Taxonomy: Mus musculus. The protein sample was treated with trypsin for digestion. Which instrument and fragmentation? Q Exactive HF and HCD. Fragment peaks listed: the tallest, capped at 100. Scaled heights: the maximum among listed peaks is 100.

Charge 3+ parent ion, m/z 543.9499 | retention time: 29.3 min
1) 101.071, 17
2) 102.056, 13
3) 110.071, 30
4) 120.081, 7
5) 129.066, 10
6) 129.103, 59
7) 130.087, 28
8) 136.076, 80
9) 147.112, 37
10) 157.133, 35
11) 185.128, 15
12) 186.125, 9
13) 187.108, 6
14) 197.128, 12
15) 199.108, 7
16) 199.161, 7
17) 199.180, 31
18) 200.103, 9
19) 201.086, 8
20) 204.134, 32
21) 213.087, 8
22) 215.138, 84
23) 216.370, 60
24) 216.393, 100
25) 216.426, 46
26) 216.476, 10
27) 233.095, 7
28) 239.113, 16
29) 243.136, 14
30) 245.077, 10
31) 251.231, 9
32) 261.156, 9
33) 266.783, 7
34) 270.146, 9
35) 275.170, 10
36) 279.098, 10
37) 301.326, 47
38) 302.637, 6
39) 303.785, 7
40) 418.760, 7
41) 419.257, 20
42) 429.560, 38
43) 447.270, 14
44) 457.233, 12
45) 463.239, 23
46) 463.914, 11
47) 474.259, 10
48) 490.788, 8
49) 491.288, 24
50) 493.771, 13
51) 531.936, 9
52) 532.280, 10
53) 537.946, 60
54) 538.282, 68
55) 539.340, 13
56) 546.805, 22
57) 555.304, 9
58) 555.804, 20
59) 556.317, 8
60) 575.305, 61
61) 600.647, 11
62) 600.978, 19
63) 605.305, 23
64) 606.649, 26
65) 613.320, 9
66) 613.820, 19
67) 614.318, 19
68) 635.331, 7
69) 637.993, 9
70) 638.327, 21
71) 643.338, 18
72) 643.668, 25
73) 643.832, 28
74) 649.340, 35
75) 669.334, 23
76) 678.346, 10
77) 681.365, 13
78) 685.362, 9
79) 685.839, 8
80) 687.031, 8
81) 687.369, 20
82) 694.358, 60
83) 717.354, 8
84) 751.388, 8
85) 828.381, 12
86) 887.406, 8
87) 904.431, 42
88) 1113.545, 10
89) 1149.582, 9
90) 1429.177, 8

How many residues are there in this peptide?
15 residues long.

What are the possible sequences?
1. EITHYIRGGEAQAGK, 99%

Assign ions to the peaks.
mz,ion
101.071,Q immonium
102.056,a1
110.071,H immonium
129.066,int AG
129.103,y1-H2O
130.087,y1-NH3
136.076,Y immonium
147.112,y1
186.125,y2-H2O
187.108,y2-NH3
200.103,int AQ
201.086,int EA
204.134,y2
215.138,a2
239.113,int TH
243.136,b2
275.170,y3
429.560,y12^3
457.233,y5-NH3
463.239,b4-H2O
474.259,y5
493.771,y10^2
537.946,prec-H2O^3
538.282,prec-NH3^3
575.305,y11^2
605.305,b11-H2O^2
614.318,b11^2
635.331,y12-NH3^2
643.832,y12^2
669.334,b12-H2O^2
678.346,b12^2
685.362,y13-H2O^2
685.839,y13-NH3^2
694.358,y13^2
717.354,y8
1149.582,y11